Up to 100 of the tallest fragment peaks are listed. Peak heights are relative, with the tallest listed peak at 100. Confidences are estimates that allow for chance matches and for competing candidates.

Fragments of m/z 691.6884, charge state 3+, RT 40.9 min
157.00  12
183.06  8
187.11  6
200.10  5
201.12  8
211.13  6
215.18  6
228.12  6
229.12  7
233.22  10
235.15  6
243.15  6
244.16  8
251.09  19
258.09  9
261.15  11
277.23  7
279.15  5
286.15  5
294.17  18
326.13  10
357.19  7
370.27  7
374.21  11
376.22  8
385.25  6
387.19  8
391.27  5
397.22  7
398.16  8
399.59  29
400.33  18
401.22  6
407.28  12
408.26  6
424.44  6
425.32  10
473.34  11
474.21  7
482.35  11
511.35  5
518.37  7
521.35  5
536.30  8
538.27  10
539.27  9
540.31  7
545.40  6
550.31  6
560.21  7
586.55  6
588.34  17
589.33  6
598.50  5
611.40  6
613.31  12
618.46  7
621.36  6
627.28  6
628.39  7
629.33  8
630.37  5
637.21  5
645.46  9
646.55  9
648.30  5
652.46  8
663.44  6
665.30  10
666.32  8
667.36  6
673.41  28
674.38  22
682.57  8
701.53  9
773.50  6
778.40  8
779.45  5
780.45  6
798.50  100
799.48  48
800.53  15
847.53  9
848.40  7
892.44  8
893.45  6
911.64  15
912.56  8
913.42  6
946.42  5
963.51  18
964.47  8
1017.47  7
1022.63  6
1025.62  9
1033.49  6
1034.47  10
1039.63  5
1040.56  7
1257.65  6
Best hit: DYQEELNAAQIPIDVLGGK [0.99]
Mods: none; Chemical formula: C91H145N23O32; Mass error: +0.4 ppm; Explained intensity: 43%; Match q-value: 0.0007; Precursor neutral mass: 2072.043 Da; Stretches of unproven order: D1-Y2, G17-K19
Peak labels: 187.11 -> y2-NH3+, 243.15 -> y3-H2O+, 244.16 -> y3-NH3+, 251.09 -> a2+, 261.15 -> y3+, 279.15 -> b2+, 357.19 -> y4-NH3+, 374.21 -> y4+, 407.28 -> b3+, 473.34 -> y5+, 482.35 -> b8++, 536.30 -> b4+, 588.34 -> y6+, 589.33 -> y6+ iso1, 665.30 -> b5+, 701.53 -> y7+, 778.40 -> b6+, 780.45 -> y8-H2O+, 798.50 -> y8+, 799.48 -> y8+ iso1, 892.44 -> b7+, 893.45 -> b7+ iso1, 911.64 -> y9+, 912.56 -> y9+ iso1, 946.42 -> b8-NH3+, 963.51 -> b8+, 964.47 -> b8+ iso1, 1017.47 -> b9-NH3+, 1022.63 -> y10-NH3+, 1034.47 -> b9+, 1039.63 -> y10+, 1257.65 -> b11-H2O+

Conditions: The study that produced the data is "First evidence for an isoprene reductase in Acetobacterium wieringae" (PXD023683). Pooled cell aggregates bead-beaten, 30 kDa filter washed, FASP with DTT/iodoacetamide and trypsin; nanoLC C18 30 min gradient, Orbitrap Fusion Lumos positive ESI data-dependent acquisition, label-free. Cleavage enzyme: trypsin. Instrument = Orbitrap Fusion Lumos; fragmentation = HCD. Fragment masses are of low resolution, good to about 0.5 m/z.